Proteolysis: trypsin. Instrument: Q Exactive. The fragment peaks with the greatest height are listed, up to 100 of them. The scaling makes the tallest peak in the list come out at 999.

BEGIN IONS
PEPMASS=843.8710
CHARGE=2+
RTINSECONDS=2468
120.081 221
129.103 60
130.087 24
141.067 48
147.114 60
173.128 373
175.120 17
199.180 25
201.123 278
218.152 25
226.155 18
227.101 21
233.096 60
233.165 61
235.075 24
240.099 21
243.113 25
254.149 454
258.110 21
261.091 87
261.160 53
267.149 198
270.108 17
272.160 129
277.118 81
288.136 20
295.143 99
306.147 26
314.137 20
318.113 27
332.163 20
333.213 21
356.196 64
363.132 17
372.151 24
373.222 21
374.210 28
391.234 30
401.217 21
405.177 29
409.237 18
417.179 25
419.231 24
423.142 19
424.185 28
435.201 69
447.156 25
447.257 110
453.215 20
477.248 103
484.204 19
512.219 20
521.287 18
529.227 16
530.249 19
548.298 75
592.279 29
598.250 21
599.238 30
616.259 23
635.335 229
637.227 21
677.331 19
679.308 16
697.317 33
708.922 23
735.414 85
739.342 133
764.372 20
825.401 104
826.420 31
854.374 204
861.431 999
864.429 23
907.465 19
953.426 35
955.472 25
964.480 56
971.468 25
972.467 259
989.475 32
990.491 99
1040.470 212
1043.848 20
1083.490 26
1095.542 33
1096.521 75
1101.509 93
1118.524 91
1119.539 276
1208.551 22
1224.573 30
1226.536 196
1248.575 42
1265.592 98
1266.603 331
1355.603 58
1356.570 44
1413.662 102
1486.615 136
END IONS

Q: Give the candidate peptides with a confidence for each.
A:
- TVMEGESVDFDC[Carbamidomethyl]VAK (almost certain, 99%)

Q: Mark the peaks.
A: imm F = 120.081, y1-H2O = 129.103, y1-NH3 = 130.087, y1 = 147.114, a2 = 173.128, b2 = 201.123, y2 = 218.152, MEG internal = 318.113, b3 = 332.163, VMEG internal = 417.179, MEGE internal = 447.156, y4 = 477.248, y9-NH3++ = 512.219, y5 = 592.279, y6 = 739.342, y7 = 854.374, y8 = 953.426, y9 = 1040.470, y11 = 1226.536, y12 = 1355.603, y13 = 1486.615
Apparently also in the isolation window: GTIFFEQPESTNSVK [z=2] - b3 = 272.160, y3 = 333.213, b4 = 419.231, y4 = 447.257, y6 = 635.335, y8 = 861.431